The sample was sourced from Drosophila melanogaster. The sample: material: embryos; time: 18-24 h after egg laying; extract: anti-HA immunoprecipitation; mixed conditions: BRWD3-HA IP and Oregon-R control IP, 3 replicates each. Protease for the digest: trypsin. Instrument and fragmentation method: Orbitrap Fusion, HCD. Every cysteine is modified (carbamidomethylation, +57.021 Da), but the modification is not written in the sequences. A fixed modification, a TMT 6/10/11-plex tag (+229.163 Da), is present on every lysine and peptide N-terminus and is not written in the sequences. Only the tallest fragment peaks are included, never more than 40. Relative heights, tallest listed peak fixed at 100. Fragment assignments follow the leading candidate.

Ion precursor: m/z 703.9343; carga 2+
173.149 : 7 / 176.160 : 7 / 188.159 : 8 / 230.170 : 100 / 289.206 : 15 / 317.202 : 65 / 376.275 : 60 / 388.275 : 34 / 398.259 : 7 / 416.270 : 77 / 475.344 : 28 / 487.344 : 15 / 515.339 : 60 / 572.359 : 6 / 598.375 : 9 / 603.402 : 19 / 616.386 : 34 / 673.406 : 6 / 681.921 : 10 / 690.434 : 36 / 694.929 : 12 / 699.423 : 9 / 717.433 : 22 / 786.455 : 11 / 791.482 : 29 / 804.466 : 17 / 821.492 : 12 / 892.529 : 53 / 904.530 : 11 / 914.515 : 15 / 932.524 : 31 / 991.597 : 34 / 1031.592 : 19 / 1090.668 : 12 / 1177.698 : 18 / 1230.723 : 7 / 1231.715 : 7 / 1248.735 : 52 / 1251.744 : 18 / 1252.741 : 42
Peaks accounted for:
  376.275 y_1+ +K
  475.344 y_2+ +V
  603.402 y_3+ +Q
  690.434 y_4+ +S
  791.482 y_5+ +T
  892.529 y_6+ +T
  991.597 y_7+ +V
  1090.668 y_8+ +V
  317.202 b_1+ +S
  416.270 b_2+ +V
  515.339 b_3+ +V
  616.386 b_4+ +T
  717.433 b_5+ +T
  804.466 b_6+ +S
  932.524 b_7+ +Q
  1031.592 b_8+ +V
  673.406 y_4-NH3+
  398.259 b_2-H2O+
  598.375 b_4-H2O+
  699.423 b_5-H2O+
  786.455 b_6-H2O+
  914.515 b_7-H2O+
  289.206 a_1+
  388.275 a_2+
  487.344 a_3+
  904.530 a_7+
  694.929 p-H2O++
  230.170 whole tag
Best hit: SVVTTSQVK, secure, 99%
Modifications: only the fixed ones
Chemical formula: C56[13C]8H113N13[15N]2O19
Monoisotopic mass: 1405.8546 Da
Precursor mass error: -0.4 ppm
Matched intensity: 81%
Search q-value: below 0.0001
Protein: non-specific serine/threonine protein kinase (sti, M9PI41)
Protein positions: 147-155
Order taken from the database: none